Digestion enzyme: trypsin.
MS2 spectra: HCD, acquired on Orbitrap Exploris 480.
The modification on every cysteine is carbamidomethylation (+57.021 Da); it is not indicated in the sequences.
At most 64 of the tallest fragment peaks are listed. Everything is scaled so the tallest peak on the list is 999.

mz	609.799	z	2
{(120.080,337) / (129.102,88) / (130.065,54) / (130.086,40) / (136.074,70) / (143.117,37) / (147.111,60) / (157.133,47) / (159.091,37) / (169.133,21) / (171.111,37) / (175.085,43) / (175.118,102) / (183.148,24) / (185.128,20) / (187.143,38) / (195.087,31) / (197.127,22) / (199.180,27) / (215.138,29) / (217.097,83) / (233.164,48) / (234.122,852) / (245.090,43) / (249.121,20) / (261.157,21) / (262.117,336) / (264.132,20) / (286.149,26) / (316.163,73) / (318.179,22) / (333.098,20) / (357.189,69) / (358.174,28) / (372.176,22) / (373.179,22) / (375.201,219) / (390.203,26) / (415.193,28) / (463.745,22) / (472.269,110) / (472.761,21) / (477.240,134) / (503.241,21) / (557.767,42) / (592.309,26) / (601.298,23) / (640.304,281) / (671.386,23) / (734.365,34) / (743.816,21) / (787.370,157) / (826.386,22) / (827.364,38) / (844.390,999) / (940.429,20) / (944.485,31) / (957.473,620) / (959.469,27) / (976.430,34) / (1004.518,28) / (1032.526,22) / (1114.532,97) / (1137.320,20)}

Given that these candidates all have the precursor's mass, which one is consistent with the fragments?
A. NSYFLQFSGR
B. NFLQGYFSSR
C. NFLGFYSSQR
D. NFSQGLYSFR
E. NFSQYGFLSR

NFLGFYSSQR, choice C.

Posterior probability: 0.99
Ions assigned:
imm(F) 120.080
imm(Y) 136.074
int LG-CO 143.117
int LG 171.111
y1 175.118
int FL-CO 233.164
a2 234.122
b2-NH3 245.090
int FL 261.157
b2 262.117
y2-NH3 286.149
int FLG 318.179
b3-H2O 357.189
b3-NH3 358.174
y3-NH3 373.179
b3 375.201
y3 390.203
b4-NH3 415.193
y4 477.240
y5 640.304
y6 787.370
y7-H2O 826.386
y7-NH3 827.364
y7 844.390
y8 957.473